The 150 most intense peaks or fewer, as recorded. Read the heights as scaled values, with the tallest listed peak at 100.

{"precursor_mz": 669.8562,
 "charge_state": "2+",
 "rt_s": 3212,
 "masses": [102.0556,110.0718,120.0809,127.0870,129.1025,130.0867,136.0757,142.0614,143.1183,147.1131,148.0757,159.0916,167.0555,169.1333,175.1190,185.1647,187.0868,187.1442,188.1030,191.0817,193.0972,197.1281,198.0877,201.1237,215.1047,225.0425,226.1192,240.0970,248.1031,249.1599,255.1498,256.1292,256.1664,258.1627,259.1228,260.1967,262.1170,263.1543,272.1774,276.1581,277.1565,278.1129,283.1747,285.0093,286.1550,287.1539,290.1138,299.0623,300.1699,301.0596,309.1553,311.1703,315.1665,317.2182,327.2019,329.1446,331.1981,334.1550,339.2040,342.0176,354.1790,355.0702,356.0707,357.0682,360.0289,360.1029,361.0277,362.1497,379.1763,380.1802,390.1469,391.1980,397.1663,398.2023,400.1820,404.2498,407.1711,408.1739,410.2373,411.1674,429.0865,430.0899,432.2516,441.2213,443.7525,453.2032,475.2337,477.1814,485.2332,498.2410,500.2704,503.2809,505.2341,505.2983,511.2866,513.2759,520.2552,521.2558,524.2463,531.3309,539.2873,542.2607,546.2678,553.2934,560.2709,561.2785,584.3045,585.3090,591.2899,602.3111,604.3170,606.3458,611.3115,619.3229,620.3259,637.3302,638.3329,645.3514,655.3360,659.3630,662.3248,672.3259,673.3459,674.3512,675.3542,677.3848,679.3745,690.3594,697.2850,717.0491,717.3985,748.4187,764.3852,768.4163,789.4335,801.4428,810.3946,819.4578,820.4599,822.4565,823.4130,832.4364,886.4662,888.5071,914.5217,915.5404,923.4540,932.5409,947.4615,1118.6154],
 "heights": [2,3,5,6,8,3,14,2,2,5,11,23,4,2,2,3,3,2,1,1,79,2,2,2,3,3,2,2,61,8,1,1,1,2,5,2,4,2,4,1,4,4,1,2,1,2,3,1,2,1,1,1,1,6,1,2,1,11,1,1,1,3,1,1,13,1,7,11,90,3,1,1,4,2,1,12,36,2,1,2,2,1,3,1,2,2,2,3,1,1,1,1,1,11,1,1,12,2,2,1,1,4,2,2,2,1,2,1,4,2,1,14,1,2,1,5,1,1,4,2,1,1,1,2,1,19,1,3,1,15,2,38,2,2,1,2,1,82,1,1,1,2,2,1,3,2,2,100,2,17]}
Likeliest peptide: (cam)-YWLAAATTSGIK
Probability correct: 0.85
Alternatives: nothing close
Calculated monoisotopic mass: 1337.6980 Da
Matched intensity: 64%
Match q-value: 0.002
Source protein: Small ribosomal subunit protein RACK1 (ASC1, P83774)
Protein positions: 247-258
Taxon: Candida albicans
Precursor neutral mass: 1337.698 Da
Stretches of unproven order: none
Annotation: 129.1025 y1-H2O, 130.0867 y1-NH3, 136.0757 imm(Y), 147.1131 y1, 159.0916 imm(W), 193.0972 a1, 256.1664 int LAA, 260.1967 y2, 272.1774 int WL-CO, 300.1699 int WL, 315.1665 int AAAT, 317.2182 y3, 327.2019 int LAAA, 379.1763 a2, 380.1802 a2 13C, 404.2498 y4, 407.1711 b2, 408.1739 b2 13C, 505.2983 y5, 520.2552 b3, 521.2558 b3 13C, 591.2899 b4, 606.3458 y6, 662.3248 b5, 677.3848 y7, 748.4187 y8, 801.4428 y9-H2O, 819.4578 y9, 820.4599 y9 13C, 914.5217 y10-H2O, 932.5409 y10, 1118.6154 y11

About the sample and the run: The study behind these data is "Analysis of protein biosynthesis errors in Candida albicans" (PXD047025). Sample source (organism): Candida albicans. Conditions of this sample: strain: T0; genotype: wild type; material: cells; medium: YPD; time: exponential phase (OD 1.0-1.5). Proteolysis: trypsin. Instrument of acquisition: Q Exactive.